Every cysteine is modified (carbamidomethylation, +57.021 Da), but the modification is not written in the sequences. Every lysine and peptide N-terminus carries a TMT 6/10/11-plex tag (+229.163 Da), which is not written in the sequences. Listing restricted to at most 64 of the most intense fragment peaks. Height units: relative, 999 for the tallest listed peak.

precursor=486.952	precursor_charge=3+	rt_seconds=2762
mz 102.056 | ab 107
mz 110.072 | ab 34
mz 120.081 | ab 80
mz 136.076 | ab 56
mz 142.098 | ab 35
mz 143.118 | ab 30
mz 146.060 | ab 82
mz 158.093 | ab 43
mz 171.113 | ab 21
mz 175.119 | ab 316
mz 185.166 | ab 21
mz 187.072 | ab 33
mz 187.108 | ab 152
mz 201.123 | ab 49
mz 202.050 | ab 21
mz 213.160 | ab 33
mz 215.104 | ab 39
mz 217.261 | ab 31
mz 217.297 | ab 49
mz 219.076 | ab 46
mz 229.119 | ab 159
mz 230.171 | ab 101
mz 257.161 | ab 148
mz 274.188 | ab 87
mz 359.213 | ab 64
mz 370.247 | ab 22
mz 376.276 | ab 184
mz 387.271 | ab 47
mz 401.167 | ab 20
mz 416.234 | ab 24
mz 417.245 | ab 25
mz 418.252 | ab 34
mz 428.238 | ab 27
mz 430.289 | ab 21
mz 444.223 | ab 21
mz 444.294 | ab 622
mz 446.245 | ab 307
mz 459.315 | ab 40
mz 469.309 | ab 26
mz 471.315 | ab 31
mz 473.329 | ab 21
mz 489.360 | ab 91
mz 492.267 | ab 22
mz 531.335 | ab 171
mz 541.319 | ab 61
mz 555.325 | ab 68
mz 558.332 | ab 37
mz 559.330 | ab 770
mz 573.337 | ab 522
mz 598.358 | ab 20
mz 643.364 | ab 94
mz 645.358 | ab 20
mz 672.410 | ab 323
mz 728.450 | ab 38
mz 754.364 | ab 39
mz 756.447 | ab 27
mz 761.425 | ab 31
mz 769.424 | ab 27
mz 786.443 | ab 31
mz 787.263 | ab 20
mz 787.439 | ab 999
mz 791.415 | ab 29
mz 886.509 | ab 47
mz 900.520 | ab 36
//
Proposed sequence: ESIIDVEGIVR
Confidence: near certain
Mods: only the fixed ones; Explained intensity: 81%; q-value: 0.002; Species: Rattus norvegicus
Assigned peaks:
b5	787.44
b3	559.33
y4	444.29
y5	573.34
b4	672.41
y1	175.12
b2	446.25
a3	531.34
int(ID)	229.12
int(DV-CO)	187.11
y2-NH3	257.16
imm E	102.06
cleaved tag	230.17
y2	274.19
y5-H2O	555.33
b1	359.21
b3-H2O	541.32
int(SI)	201.12
b6	886.51
y3	387.27
y1-NH3	158.09
int(DV)	215.10
y8	900.52
a2	418.25
int(IV)	213.16
int(EG)	187.07
int(GI-CO)	143.12
b5-H2O	769.42
b2-H2O	428.24
y3-NH3	370.25
int(IV-CO)	185.17
int(GI)	171.11
int(DVEG)	401.17

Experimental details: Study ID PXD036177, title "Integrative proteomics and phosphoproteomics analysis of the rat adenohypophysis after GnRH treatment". Organism(s): Rattus norvegicus. The sample: material: adenohypophysis; multiplexed conditions: negative control and GnRH (gonadorelin) treated. Digest: trypsin. Measured on Q Exactive HF (HCD).